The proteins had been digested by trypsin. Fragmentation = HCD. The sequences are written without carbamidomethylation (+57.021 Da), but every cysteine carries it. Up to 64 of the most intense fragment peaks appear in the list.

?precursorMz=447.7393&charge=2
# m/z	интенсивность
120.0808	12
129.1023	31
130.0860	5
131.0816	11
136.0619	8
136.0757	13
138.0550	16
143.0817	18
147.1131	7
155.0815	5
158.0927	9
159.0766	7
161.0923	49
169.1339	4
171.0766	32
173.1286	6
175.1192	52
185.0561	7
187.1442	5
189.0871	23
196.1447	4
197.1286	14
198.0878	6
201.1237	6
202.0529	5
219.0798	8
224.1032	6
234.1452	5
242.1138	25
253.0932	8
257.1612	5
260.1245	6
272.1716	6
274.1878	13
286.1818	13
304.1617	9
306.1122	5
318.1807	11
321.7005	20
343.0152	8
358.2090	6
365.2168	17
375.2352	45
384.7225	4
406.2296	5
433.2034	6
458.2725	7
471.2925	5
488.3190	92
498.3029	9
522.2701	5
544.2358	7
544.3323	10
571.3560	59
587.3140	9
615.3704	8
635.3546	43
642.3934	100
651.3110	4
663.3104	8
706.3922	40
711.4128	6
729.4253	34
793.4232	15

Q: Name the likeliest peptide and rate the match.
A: TSAM(+15.99)LTVR, 99%

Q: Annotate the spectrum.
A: 175.1192 -> y1, 274.1878 -> y2, 375.2352 -> y3, 488.3190 -> y4, 635.3546 -> y5, 318.1807 -> y5^2, 706.3922 -> y6, 793.4232 -> y7, 189.0871 -> b2, 260.1245 -> b3, 158.0927 -> y1-NH3, 257.1612 -> y2-NH3, 358.2090 -> y3-NH3, 471.2925 -> y4-NH3, 571.3560 -> y5-CH4SO, 286.1818 -> y5-CH4SO^2, 642.3934 -> y6-CH4SO, 729.4253 -> y7-CH4SO, 171.0766 -> b2-H2O, 242.1138 -> b3-H2O, 161.0923 -> a2, 131.0816 -> int(SA-CO), 159.0766 -> int(SA), 173.1286 -> int(TV-CO), 201.1237 -> int(TV), 219.0798 -> int(AM(+15.99)), 306.1122 -> int(SAM(+15.99))